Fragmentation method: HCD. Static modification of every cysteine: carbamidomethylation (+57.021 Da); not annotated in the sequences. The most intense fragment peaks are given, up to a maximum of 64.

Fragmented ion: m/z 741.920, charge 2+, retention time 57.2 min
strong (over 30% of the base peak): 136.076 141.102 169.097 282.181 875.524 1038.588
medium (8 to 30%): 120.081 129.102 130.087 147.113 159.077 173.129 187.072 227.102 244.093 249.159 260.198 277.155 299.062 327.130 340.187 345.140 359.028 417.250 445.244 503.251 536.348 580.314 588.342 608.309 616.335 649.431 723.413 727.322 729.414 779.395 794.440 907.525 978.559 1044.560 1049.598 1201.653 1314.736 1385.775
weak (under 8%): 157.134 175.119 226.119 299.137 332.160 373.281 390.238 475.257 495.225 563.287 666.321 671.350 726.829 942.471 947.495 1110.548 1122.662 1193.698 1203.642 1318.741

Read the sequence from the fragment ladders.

The neutral mass calculated from the precursor m/z 741.920 and charge 2+ is 1481.825 Da.

From the C-terminus, the y series, with water plus one proton (19.018) as its origin:
y1 147.113: +128.095 = K
y2 260.198: +113.085 = L/I
y3 373.281: +113.083 = L/I
y4 536.348: +163.067 = Y
y5 649.431: +113.083 = L/I
y7 875.524: +226.093 = maybe E + P; order not shown
y8 1038.588: +163.064 = Y
y9 1201.653: +163.065 = Y
y10 1314.736: +113.083 = L/I
y11 1385.775: +71.039 = A
Remaining mass between the last y ion and MH+: 97.06 = P

b-ion series, N-terminus onward, starting at 1.007 (a proton):
b2 169.097: +168.090 = maybe A + P; order not shown
b3 282.181: +113.084 = L/I
b4 445.244: +163.063 = Y
b5 608.309: +163.065 = Y
b? 947.495: +339.186 = a gap (residues unknown)
b? 1110.548: +163.053 = Y
(MH+ - H2O) less the final b ion: 354.27 = a gap (residues unknown)

These steps get as far as PALYY<226.093>LYLLK, leaving the gaps open. I and L are not distinguished.

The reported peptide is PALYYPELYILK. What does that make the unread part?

- PE: calculated 226.095, observed 226.093
Calculated mass 1481.817 Da; observed 1481.825 Da.

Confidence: 0.90
Fragment ions:
ion	m/z
y1	147.113
y2	260.198
y3	373.281
y4	536.348
y5	649.431
y7	875.524
y8	1038.588
y9	1201.653
y10	1314.736
y11	1385.775
b2	169.097
b3	282.181
b4	445.244
b5	608.309
b8	947.495
b9	1110.548
y1-18	129.102
y1-17	130.087
a2	141.102
a4	417.250
a5	580.314
int(PE)	227.102
int(LY-28)	249.159
int(LY)	277.155
int(PEL)	340.187
int(LYI)	390.238
int(YPEL)	503.251
int(PELYI)	616.335
int(PELYIL)	729.414
imm. Y	136.076